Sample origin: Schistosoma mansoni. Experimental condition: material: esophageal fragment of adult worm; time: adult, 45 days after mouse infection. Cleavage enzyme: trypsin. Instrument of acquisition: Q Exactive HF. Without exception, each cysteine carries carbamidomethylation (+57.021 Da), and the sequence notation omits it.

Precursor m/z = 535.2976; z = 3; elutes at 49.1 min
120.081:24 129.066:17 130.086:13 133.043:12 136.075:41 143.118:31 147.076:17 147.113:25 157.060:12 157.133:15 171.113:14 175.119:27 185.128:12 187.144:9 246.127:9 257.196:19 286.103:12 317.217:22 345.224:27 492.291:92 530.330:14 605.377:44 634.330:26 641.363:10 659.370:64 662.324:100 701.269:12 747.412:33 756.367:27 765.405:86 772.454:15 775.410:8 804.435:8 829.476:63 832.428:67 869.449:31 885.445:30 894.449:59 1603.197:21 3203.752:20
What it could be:
- RPYTSGLGLENVGIK (0.99)
Mods: none; Molecular formula: C71H118N20O22; Calculated monoisotopic mass: 1602.8730 Da; Error: -1.2 ppm; Bonds covered: 7 of 14; Taxon: Schistosoma mansoni
Peaks accounted for:
120.081 24 ?
129.066 17 ?
130.086 13 y1-NH3
133.043 12 ?
136.075 41 Y immonium
143.118 31 ?
147.076 17 ?
147.113 25 y1
157.060 12 ?
157.133 15 ?
171.113 14 ?
175.119 27 ?
185.128 12 ?
187.144 9 ?
246.127 9 ?
257.196 19 ?
286.103 12 ?
317.217 22 y3
345.224 27 ?
492.291 92 ?
530.330 14 y5
605.377 44 ?
634.330 26 a6
641.363 10 y6-H2O
659.370 64 y6
662.324 100 b6
701.269 12 ?
747.412 33 a7
756.367 27 ?
765.405 86 ?
772.454 15 y7
775.410 8 b7
804.435 8 a8
829.476 63 y8
832.428 67 b8
869.449 31 ?
885.445 30 ?
894.449 59 ?
1603.197 21 ?
3203.752 20 ?
Looks chimeric with: SSECIFGLR, charge 2, m/z 534.76; its peaks: y1 175.12, y3 345.22, y4 492.29, y5 605.38, y6 765.41, y7 894.45